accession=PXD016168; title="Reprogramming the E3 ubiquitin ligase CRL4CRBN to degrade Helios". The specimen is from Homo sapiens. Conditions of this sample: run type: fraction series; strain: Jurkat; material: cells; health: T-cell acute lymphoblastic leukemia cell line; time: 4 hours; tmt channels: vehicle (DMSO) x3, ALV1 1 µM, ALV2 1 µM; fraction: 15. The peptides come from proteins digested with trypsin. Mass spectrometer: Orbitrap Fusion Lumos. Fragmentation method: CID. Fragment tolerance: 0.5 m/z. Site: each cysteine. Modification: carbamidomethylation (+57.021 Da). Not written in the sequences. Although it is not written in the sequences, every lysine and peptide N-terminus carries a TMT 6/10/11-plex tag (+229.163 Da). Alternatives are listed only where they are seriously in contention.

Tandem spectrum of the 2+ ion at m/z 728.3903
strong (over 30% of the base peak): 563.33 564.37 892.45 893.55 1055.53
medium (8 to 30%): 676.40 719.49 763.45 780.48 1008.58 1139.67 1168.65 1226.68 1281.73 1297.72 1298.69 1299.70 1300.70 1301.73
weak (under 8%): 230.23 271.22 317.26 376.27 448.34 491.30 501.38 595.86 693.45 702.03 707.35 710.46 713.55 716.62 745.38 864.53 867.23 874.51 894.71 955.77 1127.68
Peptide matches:
* SMDLSEYIIR [99%]
Elemental formula: C61[13C]4H107N14[15N]O20S
Mass error: +1.3 ppm
Matched intensity: 70%
Bond coverage: 9 of 9
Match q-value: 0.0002
Protein's organism: Homo sapiens
Precursor neutral mass: 1454.766 Da
Order not fixed by the main ion series: none
Fragment assignments: 271.22 [y2-17], 317.26 [b1], 448.34 [b2], 563.33 [b3], 676.40 [b4], 693.45 [y5], 719.49 [parent-18^2], 745.38 [b5-18], 763.45 [b5], 780.48 [y6], 864.53 [a6], 874.51 [b6-18], 892.45 [b6], 893.55 [y7], 894.71 [y7 13C], 1008.58 [y8], 1055.53 [b7], 1139.67 [y9], 1168.65 [b8], 1281.73 [b9]